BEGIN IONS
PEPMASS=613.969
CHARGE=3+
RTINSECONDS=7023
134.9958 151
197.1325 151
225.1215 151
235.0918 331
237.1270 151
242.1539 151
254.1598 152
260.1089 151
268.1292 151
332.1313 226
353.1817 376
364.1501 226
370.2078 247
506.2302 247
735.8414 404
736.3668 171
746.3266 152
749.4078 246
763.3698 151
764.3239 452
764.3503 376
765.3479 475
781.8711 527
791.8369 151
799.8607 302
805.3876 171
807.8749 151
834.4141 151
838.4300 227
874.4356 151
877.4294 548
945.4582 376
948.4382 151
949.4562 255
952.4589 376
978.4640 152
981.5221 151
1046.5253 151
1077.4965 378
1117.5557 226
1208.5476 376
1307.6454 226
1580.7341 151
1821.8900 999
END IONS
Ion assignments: y7+ at 877.43, b13++ at 781.87, y12++ at 735.84, y9+ at 1077.50, b3-NH3+ at 353.18, y6+ at 764.35, b8-H2O+ at 945.46, y10+ at 1208.55, y13++ at 799.86, b3+ at 370.21, y6-H2O+ at 746.33, b2-NH3+ at 225.12, b2+ at 242.15, b6+ at 763.37, y13-H2O+ at 1580.73
Top candidate: QIQYVMEALSDFHMK [90%]
Elemental formula: C82H126N20O24S2
Monoisotopic mass: 1838.8695 Da
Matched intensity: 40%
Protein: alanine transaminase (D915_004942, A0A4E0RU41)
Organism: Fasciola hepatica

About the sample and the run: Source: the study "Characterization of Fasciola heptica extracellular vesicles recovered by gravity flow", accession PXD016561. Taxon: Fasciola hepatica. Sample details: material: extracellular vesicles from excretory-secretory products; time: adult stage, 5 h culture; extract: gravity flow dialysis isolation. Cleavage enzyme: trypsin.